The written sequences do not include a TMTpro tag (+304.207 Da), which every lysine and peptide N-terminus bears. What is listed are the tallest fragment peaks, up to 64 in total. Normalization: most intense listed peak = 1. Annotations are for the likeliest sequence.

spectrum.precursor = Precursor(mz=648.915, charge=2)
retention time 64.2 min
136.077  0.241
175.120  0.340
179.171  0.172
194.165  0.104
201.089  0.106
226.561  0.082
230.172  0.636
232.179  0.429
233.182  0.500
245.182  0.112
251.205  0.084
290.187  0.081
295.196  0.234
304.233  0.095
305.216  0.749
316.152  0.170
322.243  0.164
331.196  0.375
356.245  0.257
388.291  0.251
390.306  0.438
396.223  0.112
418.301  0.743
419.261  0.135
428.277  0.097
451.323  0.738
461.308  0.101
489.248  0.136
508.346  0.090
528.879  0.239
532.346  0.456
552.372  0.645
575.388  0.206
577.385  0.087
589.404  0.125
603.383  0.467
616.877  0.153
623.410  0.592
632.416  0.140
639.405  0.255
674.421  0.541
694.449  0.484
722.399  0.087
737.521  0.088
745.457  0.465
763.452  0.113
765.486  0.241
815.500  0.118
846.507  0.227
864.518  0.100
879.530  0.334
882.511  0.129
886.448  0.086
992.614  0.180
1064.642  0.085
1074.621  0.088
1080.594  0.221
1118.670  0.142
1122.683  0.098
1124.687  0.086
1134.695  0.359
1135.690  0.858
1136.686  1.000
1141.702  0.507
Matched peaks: y1 = 451.323, y2 = 552.372, y3 = 623.410, y4 = 694.449, y5 = 765.486, y6 = 879.530, b1 = 418.301, b2 = 532.346, b3 = 603.383, b4 = 674.421, b5 = 745.457, b6 = 846.507, a1 = 390.306, a3 = 575.388, cleaved tag = 305.216
Possible peptides:
#1 LNAAATK, firm
Molecular formula: C45[13C]14H103N11[15N]4O16 | Monoisotopic mass: 1295.8058 Da | Backbone bonds with an ion: 6 of 6 | Neutral mass: 1295.815 Da

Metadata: Sample organism: Mus musculus. The study examines how protein solubility changes in the mouse hippocampus during aging, profiling soluble and insoluble protein fractions. Samples from different ages and fractions were labelled with 18-plex TMT, pooled, and fractionated by basic pH reverse phase chromatography, so each run holds all conditions. Conditions of this sample: run type: fraction series; material: hippocampus; fraction: 7. Protein digestion was performed with trypsin. Fragmentation was carried out by HCD, with Orbitrap Exploris 480 as the instrument.